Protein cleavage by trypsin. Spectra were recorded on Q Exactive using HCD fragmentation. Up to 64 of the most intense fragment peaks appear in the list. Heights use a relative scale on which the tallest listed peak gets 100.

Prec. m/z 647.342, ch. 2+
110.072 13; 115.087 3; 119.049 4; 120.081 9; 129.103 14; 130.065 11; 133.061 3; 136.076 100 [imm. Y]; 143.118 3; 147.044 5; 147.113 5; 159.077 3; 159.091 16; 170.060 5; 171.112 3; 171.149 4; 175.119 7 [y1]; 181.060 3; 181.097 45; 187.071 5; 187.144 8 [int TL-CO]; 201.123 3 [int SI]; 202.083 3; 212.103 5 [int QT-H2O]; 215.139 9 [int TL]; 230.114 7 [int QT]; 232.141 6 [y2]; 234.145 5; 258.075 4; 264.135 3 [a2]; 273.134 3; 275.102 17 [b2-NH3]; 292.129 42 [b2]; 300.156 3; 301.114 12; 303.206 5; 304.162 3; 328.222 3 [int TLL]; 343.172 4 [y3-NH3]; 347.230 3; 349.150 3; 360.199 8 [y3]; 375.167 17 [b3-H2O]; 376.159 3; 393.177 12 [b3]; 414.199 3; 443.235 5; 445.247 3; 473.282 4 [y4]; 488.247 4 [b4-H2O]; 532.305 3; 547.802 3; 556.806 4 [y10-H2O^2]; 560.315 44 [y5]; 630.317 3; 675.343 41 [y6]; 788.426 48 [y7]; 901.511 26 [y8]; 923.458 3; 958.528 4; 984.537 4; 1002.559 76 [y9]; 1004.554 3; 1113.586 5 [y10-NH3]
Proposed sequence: YQTLLDSIQGR
Posterior probability: 99%
PTMs: none
Precursor neutral mass: 1292.669 Da
Residues whose order the peaks leave open: Y1-Q2